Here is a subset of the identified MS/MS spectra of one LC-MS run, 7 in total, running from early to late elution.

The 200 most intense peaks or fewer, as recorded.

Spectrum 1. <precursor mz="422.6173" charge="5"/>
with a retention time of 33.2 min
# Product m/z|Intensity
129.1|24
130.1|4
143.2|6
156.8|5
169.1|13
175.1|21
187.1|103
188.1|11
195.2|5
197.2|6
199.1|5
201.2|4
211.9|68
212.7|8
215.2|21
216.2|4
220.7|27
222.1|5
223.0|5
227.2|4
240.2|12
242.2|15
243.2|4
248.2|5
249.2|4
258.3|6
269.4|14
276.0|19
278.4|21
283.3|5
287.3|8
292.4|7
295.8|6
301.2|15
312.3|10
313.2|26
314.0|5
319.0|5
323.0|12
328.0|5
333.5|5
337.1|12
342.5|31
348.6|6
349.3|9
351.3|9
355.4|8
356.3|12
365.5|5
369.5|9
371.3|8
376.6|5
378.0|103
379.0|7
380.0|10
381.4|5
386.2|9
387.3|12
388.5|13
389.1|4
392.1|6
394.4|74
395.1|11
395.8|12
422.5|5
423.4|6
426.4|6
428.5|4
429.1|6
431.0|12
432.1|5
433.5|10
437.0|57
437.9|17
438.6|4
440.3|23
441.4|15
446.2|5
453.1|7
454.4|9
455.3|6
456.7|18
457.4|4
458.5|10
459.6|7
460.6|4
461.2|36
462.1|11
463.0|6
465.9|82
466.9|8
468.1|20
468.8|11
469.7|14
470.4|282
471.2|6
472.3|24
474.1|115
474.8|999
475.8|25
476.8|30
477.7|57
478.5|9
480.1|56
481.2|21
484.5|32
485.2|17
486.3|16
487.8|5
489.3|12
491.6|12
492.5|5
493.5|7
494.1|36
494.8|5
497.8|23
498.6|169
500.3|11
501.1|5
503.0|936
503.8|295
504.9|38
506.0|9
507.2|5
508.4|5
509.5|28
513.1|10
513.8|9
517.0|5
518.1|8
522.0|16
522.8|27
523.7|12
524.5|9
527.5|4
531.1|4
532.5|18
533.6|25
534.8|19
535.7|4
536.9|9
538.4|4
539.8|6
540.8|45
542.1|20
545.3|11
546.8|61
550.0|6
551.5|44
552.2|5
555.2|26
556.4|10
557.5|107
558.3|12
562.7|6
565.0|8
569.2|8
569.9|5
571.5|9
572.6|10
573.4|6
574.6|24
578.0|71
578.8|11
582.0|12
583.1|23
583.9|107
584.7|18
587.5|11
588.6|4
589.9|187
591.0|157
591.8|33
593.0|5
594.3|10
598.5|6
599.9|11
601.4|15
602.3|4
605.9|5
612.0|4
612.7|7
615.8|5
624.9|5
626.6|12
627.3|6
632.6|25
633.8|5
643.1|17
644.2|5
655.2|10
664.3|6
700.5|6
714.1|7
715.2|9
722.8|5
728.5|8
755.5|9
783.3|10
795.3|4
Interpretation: TLKEEAEKPEEAAKDQHR, 0.99
Calculated mass: 2108.0498 Da | Precursor error: +0.1 ppm
Annotated peaks: 175.1 (y1), 440.3 (y3), 555.2 (y4), 378.0 (y6 2+), 589.9 (y15 3+), 215.2 (b2), 472.3 (b4), 557.5 (b15 3+), 474.1 (y12-H2O 3+), 187.1 (a2)

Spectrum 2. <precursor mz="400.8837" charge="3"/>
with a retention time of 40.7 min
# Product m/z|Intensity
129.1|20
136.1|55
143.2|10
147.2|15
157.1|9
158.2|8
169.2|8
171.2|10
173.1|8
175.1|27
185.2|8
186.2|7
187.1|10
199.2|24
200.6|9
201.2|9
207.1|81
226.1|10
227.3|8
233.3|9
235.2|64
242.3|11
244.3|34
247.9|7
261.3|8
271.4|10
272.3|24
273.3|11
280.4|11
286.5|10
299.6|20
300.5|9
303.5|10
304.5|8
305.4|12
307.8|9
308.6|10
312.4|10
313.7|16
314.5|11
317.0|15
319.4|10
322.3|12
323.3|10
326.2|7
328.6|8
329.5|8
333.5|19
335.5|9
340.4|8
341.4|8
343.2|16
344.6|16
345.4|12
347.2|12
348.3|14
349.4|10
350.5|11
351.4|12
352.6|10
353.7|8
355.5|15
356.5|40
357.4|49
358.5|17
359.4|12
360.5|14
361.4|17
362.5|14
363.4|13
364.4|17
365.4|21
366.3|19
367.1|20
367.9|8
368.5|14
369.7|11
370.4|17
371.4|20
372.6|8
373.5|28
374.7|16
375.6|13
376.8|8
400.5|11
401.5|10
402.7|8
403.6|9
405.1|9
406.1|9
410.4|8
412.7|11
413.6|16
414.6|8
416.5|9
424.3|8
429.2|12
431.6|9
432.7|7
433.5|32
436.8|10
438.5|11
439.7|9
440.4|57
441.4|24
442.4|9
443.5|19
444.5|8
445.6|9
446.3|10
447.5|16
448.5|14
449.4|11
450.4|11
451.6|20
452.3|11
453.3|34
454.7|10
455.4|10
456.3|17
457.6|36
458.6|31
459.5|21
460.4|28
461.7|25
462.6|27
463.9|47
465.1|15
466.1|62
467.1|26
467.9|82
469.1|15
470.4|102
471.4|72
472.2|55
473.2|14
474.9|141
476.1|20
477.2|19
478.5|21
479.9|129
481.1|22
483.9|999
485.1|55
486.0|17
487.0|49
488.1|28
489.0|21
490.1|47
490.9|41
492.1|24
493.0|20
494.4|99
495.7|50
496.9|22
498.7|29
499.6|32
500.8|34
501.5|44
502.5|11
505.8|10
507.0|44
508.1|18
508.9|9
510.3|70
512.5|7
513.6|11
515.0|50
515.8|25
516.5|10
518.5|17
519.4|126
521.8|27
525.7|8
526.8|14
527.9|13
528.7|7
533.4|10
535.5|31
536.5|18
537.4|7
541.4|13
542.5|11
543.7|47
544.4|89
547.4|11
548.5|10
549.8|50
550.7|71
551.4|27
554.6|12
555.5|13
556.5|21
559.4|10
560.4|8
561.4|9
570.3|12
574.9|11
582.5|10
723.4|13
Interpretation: KDLITC[Carbamidomethyl]PTPR, 0.90
Calculated mass: 1199.6332 Da | Precursor error: -3.3 ppm
Annotated peaks: 272.3 (y2), 244.3 (b2), 470.4 (y4 or b4)

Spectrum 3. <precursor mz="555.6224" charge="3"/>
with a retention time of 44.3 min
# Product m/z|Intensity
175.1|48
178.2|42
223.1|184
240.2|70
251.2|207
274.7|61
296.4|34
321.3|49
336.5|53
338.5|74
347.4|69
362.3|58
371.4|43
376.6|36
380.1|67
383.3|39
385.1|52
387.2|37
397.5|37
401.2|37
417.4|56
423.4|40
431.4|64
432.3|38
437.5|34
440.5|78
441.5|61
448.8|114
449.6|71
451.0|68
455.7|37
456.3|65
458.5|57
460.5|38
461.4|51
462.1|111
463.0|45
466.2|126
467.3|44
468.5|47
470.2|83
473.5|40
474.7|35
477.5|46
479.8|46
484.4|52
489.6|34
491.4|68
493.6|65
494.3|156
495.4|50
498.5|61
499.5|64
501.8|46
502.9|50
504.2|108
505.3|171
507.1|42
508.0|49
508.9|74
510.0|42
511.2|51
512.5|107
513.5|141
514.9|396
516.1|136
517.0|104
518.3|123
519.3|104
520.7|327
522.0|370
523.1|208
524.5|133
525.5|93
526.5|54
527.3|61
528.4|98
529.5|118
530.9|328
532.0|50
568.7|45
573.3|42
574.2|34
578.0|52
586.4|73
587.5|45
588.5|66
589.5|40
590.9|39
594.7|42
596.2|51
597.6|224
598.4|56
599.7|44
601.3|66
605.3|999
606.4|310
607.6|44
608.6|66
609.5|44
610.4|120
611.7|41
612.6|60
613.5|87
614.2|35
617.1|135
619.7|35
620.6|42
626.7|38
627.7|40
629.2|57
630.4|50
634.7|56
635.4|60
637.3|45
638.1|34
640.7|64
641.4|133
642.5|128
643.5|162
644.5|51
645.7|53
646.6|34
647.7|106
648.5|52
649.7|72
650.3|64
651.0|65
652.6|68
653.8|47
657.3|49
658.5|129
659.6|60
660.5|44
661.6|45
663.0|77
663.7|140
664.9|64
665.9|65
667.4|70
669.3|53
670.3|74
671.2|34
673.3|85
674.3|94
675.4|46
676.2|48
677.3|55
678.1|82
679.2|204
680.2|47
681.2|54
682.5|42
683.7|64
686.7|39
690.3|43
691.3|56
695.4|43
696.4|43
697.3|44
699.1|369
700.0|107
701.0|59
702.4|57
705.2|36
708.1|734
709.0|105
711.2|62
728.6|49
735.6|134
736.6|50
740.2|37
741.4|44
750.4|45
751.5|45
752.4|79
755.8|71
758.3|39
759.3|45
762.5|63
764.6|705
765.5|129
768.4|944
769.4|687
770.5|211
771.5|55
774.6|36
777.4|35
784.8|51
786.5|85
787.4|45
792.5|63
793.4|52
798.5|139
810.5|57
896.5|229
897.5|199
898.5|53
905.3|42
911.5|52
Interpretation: HIENFQKYGPIYR, 0.99
Calculated mass: 1663.8471 Da | Precursor error: -1.0 ppm
Annotated peaks: 605.3 (y5), 768.4 (y6), 896.5 (y7), 448.8 (y7 2+), 643.5 (y10 2+), 708.1 (y11 2+), 764.6 (y12 2+), 251.2 (b2), 494.3 (b4), 641.4 (b5), 530.9 (b8 2+), 522.0 (b8-H2O 2+), 223.1 (a2), 495.4 (b4 iso1), 606.4 (y5 iso1)

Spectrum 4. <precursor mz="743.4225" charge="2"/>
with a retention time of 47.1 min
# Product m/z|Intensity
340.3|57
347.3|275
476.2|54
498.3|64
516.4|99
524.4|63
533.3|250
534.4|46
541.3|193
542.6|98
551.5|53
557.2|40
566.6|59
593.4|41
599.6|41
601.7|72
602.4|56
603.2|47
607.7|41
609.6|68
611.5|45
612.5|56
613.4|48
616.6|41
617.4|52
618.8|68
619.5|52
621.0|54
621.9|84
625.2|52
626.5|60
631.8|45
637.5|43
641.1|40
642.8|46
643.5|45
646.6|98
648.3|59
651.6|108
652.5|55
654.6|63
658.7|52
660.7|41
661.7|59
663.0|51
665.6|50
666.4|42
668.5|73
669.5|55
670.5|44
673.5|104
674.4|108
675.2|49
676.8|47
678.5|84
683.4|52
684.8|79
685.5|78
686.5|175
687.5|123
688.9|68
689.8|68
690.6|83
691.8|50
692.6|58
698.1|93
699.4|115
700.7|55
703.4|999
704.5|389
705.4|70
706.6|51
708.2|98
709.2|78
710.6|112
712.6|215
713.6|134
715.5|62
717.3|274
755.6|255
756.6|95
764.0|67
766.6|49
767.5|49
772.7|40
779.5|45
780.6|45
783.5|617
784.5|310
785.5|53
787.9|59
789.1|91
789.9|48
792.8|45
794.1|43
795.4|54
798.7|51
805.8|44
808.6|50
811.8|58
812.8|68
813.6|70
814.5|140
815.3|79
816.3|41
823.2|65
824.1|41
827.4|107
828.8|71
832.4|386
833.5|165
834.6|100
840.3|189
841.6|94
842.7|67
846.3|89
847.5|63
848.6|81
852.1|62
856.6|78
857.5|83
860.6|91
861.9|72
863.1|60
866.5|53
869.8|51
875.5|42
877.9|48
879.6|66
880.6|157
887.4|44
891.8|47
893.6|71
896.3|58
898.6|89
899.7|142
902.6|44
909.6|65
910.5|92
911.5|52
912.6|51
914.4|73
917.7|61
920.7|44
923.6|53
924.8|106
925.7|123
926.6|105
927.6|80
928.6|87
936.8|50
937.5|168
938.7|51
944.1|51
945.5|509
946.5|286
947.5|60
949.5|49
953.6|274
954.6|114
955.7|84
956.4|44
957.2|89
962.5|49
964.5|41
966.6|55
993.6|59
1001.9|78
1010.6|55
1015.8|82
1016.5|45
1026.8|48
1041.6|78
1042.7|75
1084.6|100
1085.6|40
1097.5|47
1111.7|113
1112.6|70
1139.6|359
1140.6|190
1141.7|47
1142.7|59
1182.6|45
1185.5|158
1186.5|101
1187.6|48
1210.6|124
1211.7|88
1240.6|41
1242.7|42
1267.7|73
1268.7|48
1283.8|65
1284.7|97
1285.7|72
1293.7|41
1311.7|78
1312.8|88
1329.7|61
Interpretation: LAVTRLEGIGEATR, 0.99
Calculated mass: 1484.8311 Da | Precursor error: -0.4 ppm
Annotated peaks: 347.3 (y3), 476.2 (y4), 533.3 (y5), 703.4 (y7), 832.4 (y8), 945.5 (y9), 651.6 (y12 2+), 541.3 (b5), 783.5 (b7), 953.6 (b9), 1010.6 (b10), 1139.6 (b11), 1210.6 (b12), 1311.7 (b13), 1084.6 (y10-NH3), 1284.7 (y12-NH3), 637.5 (b6-NH3), 993.6 (b10-NH3), 1293.7 (b13-H2O), 1111.7 (a11), 534.4 (y5 iso1), 704.5 (y7 iso1), 784.5 (b7 iso1), 833.5 (y8 iso1), 946.5 (y9 iso1), 954.6 (b9 iso1), 1085.6 (y10-NH3 iso1), 1140.6 (b11 iso1), 1211.7 (b12 iso1), 1285.7 (y12-NH3 iso1)

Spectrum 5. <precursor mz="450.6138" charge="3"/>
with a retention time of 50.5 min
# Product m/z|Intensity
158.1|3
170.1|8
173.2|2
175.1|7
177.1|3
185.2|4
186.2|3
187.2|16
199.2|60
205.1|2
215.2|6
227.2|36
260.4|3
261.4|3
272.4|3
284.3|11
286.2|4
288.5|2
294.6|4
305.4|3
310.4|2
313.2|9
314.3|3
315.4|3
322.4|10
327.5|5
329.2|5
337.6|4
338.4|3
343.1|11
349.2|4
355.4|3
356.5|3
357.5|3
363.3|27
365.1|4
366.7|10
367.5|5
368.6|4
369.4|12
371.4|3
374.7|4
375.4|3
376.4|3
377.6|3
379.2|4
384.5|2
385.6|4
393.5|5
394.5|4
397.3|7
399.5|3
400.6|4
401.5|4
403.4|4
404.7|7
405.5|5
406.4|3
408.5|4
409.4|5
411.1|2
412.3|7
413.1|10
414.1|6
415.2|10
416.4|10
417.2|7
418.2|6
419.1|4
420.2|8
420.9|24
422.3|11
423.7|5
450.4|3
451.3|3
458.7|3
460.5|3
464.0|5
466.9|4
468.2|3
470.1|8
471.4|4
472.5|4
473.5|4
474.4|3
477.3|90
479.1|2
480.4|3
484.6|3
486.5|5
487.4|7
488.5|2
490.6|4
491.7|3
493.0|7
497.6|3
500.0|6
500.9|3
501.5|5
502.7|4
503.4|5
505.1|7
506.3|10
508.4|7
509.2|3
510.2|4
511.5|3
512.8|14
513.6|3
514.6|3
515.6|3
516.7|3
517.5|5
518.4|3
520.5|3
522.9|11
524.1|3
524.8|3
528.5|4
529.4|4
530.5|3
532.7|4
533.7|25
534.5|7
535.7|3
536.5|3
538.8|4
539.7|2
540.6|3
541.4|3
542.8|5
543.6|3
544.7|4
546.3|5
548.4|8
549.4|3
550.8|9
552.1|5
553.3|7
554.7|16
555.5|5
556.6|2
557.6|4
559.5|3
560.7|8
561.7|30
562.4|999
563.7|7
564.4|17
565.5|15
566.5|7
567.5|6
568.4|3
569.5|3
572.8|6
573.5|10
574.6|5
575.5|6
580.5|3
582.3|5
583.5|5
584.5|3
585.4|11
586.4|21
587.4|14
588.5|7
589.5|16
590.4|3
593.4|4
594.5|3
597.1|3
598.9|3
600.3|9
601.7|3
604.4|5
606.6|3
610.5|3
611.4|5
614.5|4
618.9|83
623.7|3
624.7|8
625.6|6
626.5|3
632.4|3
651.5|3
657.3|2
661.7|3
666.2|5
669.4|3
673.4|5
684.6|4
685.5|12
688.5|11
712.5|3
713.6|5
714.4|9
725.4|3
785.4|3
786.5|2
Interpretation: ILGLLDAHLKTR, 0.99
Calculated mass: 1348.8191 Da | Precursor error: +0.4 ppm
Annotated peaks: 363.3 (y6 2+), 420.9 (y7 2+), 477.3 (y8 2+), 533.7 (y9 2+), 562.4 (y10 2+), 618.9 (y11 2+), 227.2 (b2)

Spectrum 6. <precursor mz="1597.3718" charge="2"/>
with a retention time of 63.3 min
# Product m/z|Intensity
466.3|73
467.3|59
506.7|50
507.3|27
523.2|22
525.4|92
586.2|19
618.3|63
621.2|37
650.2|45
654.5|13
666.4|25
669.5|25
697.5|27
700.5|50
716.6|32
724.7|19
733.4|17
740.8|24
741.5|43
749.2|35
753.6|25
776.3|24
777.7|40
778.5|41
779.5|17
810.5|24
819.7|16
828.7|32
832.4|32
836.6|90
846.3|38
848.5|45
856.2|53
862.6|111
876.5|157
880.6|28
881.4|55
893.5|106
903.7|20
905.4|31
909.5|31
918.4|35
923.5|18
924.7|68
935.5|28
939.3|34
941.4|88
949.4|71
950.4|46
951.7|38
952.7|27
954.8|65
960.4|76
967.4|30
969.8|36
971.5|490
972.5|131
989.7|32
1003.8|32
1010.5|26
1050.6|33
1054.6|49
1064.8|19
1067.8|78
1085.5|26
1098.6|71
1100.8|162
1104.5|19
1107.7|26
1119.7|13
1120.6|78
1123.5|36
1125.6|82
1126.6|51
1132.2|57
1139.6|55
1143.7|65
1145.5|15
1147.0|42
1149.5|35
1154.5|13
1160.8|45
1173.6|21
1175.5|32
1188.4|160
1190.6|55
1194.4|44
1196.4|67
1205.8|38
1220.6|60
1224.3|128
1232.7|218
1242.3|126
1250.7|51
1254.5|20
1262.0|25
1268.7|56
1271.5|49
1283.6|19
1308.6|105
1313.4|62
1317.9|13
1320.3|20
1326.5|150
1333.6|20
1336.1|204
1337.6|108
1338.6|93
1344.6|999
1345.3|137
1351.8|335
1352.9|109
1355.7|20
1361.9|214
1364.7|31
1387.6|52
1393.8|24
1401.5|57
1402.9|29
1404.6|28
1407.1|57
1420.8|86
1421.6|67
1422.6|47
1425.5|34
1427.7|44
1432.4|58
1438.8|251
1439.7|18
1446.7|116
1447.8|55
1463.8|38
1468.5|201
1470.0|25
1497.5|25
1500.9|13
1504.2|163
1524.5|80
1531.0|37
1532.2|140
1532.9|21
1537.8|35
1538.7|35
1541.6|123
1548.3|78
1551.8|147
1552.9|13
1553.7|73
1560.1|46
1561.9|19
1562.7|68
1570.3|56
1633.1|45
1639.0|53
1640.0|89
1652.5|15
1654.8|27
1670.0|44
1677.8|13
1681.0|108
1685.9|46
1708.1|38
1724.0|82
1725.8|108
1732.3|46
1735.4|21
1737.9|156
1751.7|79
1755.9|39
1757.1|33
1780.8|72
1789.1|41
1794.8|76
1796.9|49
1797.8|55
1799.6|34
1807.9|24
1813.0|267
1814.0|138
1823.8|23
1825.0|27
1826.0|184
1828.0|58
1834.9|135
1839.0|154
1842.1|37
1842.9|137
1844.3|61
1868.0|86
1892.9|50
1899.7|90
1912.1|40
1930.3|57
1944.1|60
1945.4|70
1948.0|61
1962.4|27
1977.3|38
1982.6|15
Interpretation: KYTLPPGVDPTLVSSSLSPEGTLTVEAPLPK, 0.90
Calculated mass: 3192.7170 Da | Precursor error: +3.8 ppm
Annotated peaks: 525.4 (y5), 753.6 (y7), 1125.6 (y11), 1351.8 (y13), 1438.8 (y14), 1551.8 (y15), 1639.0 (y16), 1813.0 (y18), 1344.6 (y27 2+), 971.5 (b9), 1755.9 (b17), 1842.9 (b18), 507.3 (y5-H2O), 836.6 (y8-H2O), 1420.8 (y14-H2O), 1364.7 (b13-NH3), 1537.8 (b15-H2O), 1737.9 (b17-H2O), 1825.0 (b18-H2O), 1826.0 (b18-NH3), 1524.5 (b30 2+ or y30-H2O 2+), 972.5 (b9 iso1), 1126.6 (y11 iso1), 1352.9 (y13 iso1), 1421.6 (y14-H2O iso1), 1439.7 (y14 iso1), 1552.9 (y15 iso1), 1814.0 (y18 iso1)

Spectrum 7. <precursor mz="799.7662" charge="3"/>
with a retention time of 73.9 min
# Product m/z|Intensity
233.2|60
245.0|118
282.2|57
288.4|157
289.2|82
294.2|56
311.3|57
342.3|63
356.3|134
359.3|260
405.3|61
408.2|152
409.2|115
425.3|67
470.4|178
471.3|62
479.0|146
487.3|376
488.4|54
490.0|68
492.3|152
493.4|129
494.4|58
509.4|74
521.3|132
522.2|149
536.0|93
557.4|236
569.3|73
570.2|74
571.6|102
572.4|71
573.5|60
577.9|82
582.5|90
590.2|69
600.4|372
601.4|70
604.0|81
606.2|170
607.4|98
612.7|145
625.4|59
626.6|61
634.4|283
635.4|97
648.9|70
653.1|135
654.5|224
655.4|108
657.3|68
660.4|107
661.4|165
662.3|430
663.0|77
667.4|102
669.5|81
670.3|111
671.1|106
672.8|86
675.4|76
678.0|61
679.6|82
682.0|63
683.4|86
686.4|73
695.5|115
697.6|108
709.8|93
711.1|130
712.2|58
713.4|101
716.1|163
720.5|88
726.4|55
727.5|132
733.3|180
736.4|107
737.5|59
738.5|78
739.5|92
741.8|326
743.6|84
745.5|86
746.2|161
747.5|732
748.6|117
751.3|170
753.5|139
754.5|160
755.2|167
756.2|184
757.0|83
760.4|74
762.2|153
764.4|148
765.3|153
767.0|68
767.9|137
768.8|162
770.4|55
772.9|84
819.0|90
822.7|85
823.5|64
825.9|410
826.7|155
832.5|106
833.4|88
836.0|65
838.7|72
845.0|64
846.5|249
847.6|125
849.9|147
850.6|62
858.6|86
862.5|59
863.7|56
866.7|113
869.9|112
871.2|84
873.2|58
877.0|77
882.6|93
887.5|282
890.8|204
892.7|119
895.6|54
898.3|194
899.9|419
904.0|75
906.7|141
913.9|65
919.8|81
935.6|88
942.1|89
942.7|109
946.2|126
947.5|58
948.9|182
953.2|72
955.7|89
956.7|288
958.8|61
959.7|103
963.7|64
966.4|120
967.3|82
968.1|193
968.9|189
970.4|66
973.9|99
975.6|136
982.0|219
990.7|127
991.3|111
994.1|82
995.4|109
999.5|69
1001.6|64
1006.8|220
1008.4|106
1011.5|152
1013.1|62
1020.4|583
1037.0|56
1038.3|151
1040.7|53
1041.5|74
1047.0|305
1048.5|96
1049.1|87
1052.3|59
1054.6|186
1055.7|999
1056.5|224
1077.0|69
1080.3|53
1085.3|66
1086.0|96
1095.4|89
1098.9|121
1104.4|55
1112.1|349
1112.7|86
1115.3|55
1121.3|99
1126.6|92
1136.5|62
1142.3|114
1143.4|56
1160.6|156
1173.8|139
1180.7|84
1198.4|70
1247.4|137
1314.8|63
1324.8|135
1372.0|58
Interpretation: VIREAGQDPEEVVEVFLQALR, 0.99
Calculated mass: 2396.2700 Da | Precursor error: +2.8 ppm
Annotated peaks: 359.3 (y3), 487.3 (y4), 600.4 (y5), 747.5 (y6), 846.5 (y7), 975.6 (y8), 1173.8 (y10), 822.7 (y14 2+), 569.3 (b5), 754.5 (b7), 966.4 (b9), 662.3 (b12 2+), 825.9 (b15 2+), 899.9 (b16 2+), 1020.4 (b18 2+), 1055.7 (b19 2+), 1112.1 (b20 2+), 342.3 (y3-NH3), 736.4 (b7-H2O), 601.4 (y5 iso1), 748.6 (y6 iso1), 847.6 (y7 iso1), 967.3 (b9 iso1)

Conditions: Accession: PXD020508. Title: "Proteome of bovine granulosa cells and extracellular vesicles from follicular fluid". Sampled organism(s): Bos taurus. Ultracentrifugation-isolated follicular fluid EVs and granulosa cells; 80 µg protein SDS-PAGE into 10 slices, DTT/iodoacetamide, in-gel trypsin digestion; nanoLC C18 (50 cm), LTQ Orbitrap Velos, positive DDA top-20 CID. Recorded for this sample: material: granulosa cells; setting: small antral follicles 3-6 mm; extract: SDS-PAGE 10 bands, in-gel trypsin digest. enzyme=trypsin. For these measurements the instrument was LTQ Orbitrap Velos. Fragment m/z values are accurate only to about 0.5.